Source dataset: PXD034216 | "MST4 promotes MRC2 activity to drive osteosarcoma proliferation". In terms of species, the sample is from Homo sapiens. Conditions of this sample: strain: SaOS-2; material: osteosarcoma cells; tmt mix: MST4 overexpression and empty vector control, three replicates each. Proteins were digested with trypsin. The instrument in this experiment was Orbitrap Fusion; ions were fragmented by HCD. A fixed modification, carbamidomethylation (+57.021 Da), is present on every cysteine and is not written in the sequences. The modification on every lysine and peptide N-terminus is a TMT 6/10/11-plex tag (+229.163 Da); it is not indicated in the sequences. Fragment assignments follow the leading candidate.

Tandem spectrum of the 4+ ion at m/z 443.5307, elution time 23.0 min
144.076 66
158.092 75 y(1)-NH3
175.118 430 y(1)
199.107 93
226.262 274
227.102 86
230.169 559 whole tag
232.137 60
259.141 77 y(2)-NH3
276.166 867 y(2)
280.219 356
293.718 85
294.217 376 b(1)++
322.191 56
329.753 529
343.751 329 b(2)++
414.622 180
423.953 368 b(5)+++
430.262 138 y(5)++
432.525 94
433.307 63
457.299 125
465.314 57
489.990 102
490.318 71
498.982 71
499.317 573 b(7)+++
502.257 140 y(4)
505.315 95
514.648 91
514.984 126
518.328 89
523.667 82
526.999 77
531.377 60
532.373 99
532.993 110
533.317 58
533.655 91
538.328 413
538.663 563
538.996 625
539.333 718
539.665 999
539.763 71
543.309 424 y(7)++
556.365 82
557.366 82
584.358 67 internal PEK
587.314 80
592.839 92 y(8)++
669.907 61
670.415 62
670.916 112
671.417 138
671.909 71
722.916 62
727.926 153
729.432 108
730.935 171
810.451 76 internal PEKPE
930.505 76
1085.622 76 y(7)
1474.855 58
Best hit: KVPEKPETR
Estimated confidence: 0.99
Next best: -
Explained intensity: 37%
Bond coverage: 6 of 8
Taxon: Homo sapiens